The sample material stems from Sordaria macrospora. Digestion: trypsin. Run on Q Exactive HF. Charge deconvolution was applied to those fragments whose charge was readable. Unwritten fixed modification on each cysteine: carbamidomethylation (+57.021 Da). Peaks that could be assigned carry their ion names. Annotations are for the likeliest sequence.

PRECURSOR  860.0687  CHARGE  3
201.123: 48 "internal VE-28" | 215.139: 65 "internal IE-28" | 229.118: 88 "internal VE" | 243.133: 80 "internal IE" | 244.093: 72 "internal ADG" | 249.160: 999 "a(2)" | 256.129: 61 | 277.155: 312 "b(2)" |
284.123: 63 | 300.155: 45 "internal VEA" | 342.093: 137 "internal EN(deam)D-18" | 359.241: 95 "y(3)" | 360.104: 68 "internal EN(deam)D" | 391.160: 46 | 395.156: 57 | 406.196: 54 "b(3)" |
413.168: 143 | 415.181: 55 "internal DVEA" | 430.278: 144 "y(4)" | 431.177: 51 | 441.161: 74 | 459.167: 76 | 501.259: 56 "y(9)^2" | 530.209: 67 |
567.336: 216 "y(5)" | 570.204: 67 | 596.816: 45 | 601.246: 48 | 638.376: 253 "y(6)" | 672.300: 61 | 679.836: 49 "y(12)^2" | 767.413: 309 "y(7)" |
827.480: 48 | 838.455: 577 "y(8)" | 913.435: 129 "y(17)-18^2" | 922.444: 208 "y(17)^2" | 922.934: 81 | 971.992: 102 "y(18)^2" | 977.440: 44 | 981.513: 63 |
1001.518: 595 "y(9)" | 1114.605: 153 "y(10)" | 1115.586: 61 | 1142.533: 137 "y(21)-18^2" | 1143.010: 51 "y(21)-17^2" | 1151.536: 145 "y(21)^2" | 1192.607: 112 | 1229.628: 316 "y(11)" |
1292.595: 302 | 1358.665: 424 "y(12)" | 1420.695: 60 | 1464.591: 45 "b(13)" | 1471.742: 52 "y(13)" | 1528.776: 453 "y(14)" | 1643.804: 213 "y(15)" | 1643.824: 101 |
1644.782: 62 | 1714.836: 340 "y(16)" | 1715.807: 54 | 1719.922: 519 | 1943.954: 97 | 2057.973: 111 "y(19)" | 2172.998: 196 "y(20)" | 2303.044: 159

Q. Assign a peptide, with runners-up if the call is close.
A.
* YIEN(deam)DVEADGLEDLYAEAHAAIR - 0.95

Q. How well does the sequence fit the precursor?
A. Compared with the calculated m/z (860.0696), the error amounts to -1.1 ppm.

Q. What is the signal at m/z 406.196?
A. m/z 406.196 is identified as b(3), representing the first 3 residues (YIE), charge 1+.